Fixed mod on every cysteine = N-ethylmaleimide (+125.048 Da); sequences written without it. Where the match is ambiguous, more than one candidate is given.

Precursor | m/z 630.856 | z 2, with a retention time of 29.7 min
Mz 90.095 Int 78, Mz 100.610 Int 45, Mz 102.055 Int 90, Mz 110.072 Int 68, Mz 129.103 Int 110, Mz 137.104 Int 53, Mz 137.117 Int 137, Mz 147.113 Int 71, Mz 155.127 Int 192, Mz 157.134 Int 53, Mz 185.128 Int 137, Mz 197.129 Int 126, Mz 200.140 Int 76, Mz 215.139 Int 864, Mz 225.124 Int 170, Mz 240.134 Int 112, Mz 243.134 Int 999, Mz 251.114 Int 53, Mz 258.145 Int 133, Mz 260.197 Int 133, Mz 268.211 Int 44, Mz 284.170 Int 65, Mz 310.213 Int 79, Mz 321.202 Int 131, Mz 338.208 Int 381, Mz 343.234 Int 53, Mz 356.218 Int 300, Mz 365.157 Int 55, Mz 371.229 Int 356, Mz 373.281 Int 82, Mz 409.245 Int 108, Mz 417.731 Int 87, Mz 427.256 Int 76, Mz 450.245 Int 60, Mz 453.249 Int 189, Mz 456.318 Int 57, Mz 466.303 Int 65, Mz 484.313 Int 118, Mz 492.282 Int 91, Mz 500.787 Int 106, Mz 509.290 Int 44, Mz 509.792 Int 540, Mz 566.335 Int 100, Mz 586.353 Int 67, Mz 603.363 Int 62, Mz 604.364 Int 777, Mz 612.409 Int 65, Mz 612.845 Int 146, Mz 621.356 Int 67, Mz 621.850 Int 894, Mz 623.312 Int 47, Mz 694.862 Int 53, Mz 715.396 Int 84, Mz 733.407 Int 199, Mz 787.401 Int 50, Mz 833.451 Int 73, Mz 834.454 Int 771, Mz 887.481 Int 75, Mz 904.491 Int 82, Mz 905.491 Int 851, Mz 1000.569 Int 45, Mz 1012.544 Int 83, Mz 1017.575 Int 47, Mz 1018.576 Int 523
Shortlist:
1) ELLATEPSK(+8.01)EK(+8.01) - 99%
Mods: a heavy SILAC label on K9 and a heavy SILAC label on K11
Molecular formula: C42[13C]12H93N9[15N]4O20
Backbone bonds with an ion: 8 of 10
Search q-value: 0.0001
Protein's organism: Drosophila melanogaster
Peaks accounted for:
102.055  a1
137.117  y1-H2O
155.127  y1
157.134  int. LA-CO
185.128  int. LA
215.139  a2
225.124  b2-H2O
243.134  b2
284.170  y2
321.202  int. PSK(+8.01)
338.208  b3-H2O
356.218  b3
409.245  b4-H2O
417.731  y7 2+
427.256  b4
450.245  int. EPSK(+8.01)
453.249  y8 2+
500.787  y9-H2O 2+
509.792  y9 2+
566.335  y10 2+
586.353  y5-H2O
604.364  y5
621.850  prec-H2O 2+
715.396  y6-H2O
733.407  y6
834.454  y7
887.481  y8-H2O
905.491  y8
1000.569  y9-H2O
1018.576  y9

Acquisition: This one is from Drosophila melanogaster. Recorded for this sample: strain: S2R+; material: cells; silac mix: Hakai knockdown (heavy) vs lacZ control knockdown (light), forward. enzyme=trypsin. MS2 spectra: HCD, acquired on Q Exactive Plus.